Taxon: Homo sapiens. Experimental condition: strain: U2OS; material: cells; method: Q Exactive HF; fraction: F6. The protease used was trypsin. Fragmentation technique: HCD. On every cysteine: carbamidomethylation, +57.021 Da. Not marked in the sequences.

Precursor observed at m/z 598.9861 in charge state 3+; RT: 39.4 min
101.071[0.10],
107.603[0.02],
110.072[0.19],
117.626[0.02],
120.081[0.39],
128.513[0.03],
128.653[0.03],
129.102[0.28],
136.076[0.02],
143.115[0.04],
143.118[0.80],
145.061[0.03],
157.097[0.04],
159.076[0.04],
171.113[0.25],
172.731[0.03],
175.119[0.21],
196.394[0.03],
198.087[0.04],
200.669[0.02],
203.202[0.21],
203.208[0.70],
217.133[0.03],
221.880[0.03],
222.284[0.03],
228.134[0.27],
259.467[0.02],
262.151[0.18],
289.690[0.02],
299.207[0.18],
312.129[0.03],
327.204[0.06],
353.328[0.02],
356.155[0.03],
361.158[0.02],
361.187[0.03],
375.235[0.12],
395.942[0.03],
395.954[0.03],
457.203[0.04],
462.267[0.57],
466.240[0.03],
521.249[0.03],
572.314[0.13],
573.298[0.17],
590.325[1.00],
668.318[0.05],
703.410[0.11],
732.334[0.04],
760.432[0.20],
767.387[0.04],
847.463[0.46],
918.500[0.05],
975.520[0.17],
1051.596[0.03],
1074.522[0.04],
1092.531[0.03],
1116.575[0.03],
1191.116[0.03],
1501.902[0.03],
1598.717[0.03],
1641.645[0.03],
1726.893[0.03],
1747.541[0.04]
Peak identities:
175.119,y1
262.151,y2
375.235,y3
462.267,y4
590.325,y5
703.410,y6
760.432,y7
847.463,y8
918.500,y9
975.520,y10
171.113,b2
228.134,b3
327.204,b4
1092.531,b13
572.314,y5-H2O
573.298,y5-NH3
1074.522,b13-H2O
143.118,a2
299.207,a4
129.102,int(GV-CO)
145.061,int(SG)
157.097,int(GV)
159.076,int(TG)
101.071,imm Q
120.081,imm F
Top hit: GIGVFSTGTGASGIQSLSR
ID confidence: high
Mods: none
Calculated monoisotopic mass: 1793.9272 Da
Mass error: +5.2 ppm
Explained intensity: 73%
Backbone bonds with an ion: 13 of 18
Organism: Homo sapiens
Measured neutral mass: 1793.936 Da
Order taken from the database: G1-I2, F5-T9